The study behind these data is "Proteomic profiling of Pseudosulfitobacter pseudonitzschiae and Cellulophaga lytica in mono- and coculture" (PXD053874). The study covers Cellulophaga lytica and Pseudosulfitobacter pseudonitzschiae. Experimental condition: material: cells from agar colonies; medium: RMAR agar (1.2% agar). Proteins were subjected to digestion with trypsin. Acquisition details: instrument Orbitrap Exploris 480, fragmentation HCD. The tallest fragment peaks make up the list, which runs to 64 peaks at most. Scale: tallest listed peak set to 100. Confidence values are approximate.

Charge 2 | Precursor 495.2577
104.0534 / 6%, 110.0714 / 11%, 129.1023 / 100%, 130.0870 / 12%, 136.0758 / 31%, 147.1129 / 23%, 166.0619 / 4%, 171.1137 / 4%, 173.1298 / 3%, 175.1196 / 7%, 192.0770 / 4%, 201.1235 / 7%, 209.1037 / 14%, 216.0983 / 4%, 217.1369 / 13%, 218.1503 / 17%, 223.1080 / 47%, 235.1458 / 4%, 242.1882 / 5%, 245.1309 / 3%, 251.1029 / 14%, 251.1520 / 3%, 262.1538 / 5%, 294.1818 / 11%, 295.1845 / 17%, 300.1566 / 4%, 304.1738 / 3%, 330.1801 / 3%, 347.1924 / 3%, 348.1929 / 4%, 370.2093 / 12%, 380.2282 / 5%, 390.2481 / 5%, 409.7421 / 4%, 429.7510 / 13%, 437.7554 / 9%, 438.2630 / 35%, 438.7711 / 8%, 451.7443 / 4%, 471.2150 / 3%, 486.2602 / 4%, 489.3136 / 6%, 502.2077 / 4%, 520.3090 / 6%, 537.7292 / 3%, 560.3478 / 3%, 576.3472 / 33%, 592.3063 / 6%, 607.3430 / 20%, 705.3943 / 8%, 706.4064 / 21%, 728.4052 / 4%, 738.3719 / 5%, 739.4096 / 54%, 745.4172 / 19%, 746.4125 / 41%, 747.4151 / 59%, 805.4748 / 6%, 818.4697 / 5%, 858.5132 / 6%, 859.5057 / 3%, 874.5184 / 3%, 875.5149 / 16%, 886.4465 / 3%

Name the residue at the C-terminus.
It is arginine (R).

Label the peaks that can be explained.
{"175.1196": "y1", "390.2481": "y3", "489.3136": "y4", "576.3472": "y5", "739.4096": "y6", "370.2093": "y6²⁺", "451.7443": "y7²⁺", "251.1029": "b2", "223.1080": "a2", "136.0758": "immonium Y"}

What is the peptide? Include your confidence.
SYYSVSKR
Confidence in the match: high
Probable second peptide in the scan: NEDGTYVVSGSTKK (3+, m/z 495.58): y1 147.1129, y5 520.3090, y6 607.3430, y7 706.4064, y8 805.4748